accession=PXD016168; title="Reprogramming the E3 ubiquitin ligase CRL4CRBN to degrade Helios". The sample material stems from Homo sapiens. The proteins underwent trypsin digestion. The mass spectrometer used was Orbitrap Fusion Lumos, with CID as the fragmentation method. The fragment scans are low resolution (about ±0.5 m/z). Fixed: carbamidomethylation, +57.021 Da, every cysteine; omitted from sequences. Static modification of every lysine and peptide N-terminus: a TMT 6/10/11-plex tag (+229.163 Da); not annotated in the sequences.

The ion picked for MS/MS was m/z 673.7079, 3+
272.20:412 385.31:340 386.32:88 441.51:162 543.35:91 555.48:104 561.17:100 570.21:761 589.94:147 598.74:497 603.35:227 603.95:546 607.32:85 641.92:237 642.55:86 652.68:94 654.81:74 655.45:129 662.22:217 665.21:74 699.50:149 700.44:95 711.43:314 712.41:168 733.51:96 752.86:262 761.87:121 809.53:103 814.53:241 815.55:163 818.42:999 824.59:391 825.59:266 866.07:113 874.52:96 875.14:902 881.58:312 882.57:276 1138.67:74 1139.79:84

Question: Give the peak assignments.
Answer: 272.20: y2, 385.31: y3, 386.32: y3 13C, 441.51: b7++, 543.35: b3, 555.48: y5, 570.21: y11++, 598.74: y12++, 603.35: b10++, 642.55: y6, 654.81: y13++, 699.50: y7, 711.43: b5, 712.41: b5 13C, 761.87: b14++, 814.53: y8, 815.55: y8 13C, 818.42: b15++, 824.59: b6, 825.59: b6 13C, 874.52: b16++, 881.58: b7, 1138.67: y11

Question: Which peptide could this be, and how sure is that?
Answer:
* EPSPALGPNLDGSGLLPR: 99%